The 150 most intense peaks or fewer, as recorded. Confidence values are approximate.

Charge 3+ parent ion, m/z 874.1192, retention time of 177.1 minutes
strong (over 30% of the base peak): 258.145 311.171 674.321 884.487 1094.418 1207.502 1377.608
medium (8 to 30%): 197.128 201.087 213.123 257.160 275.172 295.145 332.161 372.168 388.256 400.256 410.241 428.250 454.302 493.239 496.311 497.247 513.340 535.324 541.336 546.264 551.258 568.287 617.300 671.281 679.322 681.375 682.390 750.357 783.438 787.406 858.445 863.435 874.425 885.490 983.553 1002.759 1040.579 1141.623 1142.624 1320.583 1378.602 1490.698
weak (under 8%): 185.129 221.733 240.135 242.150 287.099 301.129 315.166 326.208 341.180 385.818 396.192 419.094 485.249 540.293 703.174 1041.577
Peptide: GAAPVNWAIINGDAETGVTTFFLQK (probable)
Chemical formula: C120H182N30O36; Theoretical neutral mass: 2619.3333 Da; Matched intensity: 39%; Bond coverage: 9 of 24; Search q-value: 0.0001; Species: Chlorobaculum tepidum; Stretches of unproven order: G1-E15, Q24-K25
What each peak is:
y2 275.172
y3 388.256
y4 535.324
y5 682.390
y6 783.438
y7 884.487
y8 983.553
y9 1040.579
y10 1141.623
y2-H2O 257.160
y2-NH3 258.145
b6-NH3 493.239
b7-NH3 679.322
b8-NH3 750.357
b9-NH3 863.435
int AAP 240.135
int NGD 287.099
int PVN 311.171
int NWA 372.168
int TFF 396.192
int NWAI 485.249
int PVNW 497.247
int PVNWA 568.287
int PVNWAI 681.375
y7 13C 885.490
y9 13C 1041.577
y10 13C 1142.624

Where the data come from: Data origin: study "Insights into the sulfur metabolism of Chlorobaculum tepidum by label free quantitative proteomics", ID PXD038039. organism=Chlorobaculum tepidum TLS. The sample: material: whole cell lysate; time: 40 hours post incubation. The proteins were cleaved with trypsin. Fragmented using HCD.